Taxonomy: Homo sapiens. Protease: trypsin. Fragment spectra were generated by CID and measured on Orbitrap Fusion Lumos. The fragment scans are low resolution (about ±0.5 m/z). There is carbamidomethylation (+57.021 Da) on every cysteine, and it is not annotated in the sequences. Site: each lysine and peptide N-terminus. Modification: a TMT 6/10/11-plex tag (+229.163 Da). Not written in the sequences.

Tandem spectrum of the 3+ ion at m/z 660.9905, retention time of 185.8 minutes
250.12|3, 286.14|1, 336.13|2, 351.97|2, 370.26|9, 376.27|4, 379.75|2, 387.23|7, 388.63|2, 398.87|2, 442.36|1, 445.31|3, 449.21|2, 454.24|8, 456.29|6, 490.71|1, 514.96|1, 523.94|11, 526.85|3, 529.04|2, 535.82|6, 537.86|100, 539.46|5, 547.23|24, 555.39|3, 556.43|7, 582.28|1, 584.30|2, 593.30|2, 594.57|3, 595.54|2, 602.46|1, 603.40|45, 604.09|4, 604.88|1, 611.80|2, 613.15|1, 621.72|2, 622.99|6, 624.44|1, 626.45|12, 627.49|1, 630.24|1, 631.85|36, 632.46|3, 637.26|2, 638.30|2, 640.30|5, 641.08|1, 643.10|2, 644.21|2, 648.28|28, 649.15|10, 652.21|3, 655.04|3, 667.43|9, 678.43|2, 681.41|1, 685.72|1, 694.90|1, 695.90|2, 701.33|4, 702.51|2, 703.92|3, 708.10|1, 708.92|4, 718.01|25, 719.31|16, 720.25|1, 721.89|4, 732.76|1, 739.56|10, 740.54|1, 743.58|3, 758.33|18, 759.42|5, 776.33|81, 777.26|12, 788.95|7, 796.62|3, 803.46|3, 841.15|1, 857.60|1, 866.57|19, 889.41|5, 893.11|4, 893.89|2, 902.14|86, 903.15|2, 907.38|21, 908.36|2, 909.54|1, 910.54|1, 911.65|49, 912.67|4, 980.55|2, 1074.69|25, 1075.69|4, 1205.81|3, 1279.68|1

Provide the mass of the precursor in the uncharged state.
Result 1979.950 Da; calc: (m/z − 1.00728) × 3.

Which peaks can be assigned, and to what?
250.12 (y2); 387.23 (y3); 547.23 (y4); 648.28 (y5); 719.31 (y6); 776.33 (y7); 907.38 (y8); 454.24 (y8^2+); 535.82 (y9^2+); 593.30 (y10^2+); 621.72 (y11^2+); 555.39 (b3); 626.45 (b4); 739.56 (b5); 796.62 (b6); 911.65 (b7); 1074.69 (b8); 537.86 (b8^2+); 1205.81 (b9); 603.40 (b9^2+); 631.85 (b10^2+); 667.43 (b11^2+); 718.01 (b12^2+); 866.57 (b14^2+); 902.14 (b15^2+); 701.33 (y6-18); 758.33 (y7-18); 889.41 (y8-18); 622.99 (b10-18^2+); 708.92 (b12-18^2+); 788.95 (b13-18^2+); 370.26 (b5^2+ or y3-17); 627.49 (b4 isotope); 649.15 (y5 isotope); 702.51 (y6-18 isotope); 720.25 (y6 isotope); 740.54 (b5 isotope); 759.42 (y7-18 isotope); 777.26 (y7 isotope); 908.36 (y8 isotope); 912.67 (b7 isotope); 1075.69 (b8 isotope)

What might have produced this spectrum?
VILALGDYMGATCHAC
Est. probability: 99%
Also possible: none in contention

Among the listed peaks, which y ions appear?
y2, y3, y4, y5, y6, y7, y8, y9, y10 and y11.

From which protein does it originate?
Eukaryotic initiation factor 4A-II (EIF4A2, Q14240), residues 120 to 135.

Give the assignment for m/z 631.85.
m/z 631.85 = b10^2+; the first 10 residues (VILALGDYMG), charge 2+.

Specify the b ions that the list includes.
b3, b4, b5, b6, b7, b8, b9, b10, b11, b12, b14 and b15.